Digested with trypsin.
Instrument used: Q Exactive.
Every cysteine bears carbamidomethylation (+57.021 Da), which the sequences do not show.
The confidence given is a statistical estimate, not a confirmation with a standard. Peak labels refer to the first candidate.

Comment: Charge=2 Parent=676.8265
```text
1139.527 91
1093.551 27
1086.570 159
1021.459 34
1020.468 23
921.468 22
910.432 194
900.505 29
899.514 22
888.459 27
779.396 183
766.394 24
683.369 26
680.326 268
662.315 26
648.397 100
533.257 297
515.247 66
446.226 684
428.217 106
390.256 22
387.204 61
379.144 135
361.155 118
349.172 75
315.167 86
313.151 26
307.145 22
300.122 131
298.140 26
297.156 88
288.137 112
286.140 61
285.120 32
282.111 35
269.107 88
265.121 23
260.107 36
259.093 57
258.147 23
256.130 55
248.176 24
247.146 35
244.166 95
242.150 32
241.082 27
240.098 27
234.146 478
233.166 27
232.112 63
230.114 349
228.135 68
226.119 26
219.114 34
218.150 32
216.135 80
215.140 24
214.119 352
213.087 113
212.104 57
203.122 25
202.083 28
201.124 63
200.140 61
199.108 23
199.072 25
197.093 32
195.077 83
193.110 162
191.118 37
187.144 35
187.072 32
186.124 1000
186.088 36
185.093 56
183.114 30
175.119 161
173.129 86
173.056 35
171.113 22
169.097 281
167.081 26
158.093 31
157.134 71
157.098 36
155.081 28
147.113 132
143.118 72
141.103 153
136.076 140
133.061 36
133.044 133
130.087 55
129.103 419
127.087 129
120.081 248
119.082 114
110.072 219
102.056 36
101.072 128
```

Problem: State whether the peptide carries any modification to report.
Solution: Modifications to report: none.

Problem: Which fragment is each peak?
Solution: {"147.113": "y1", "234.146": "y2", "349.172": "y3", "446.226": "y4", "533.257": "y5", "680.326": "y6", "779.396": "y7", "910.432": "y8", "214.119": "b2", "315.167": "b3", "129.103": "y1-H2O", "130.087": "y1-NH3", "216.135": "y2-H2O", "428.217": "y4-H2O", "515.247": "y5-H2O", "662.315": "y6-H2O", "1021.459": "y9-NH3", "197.093": "b2-NH3", "297.156": "b3-H2O", "298.140": "b3-NH3", "186.124": "a2", "157.098": "internal SP-CO", "167.081": "internal SP-H2O", "173.129": "internal VT-CO", "183.114": "internal VT-H2O", "185.093": "internal SP", "201.124": "internal VT", "212.104": "internal TQ-H2O", "213.087": "internal PD", "230.114": "internal TQ", "232.112": "internal QM-CO", "247.146": "internal VF", "260.107": "internal QM", "282.111": "internal SPD-H2O", "300.122": "internal SPD", "361.155": "internal TQM", "101.072": "immonium Q", "120.081": "immonium F"}

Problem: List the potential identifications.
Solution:
1. NVTQMVFSPDSK 99%

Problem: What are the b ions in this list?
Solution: b2 and b3.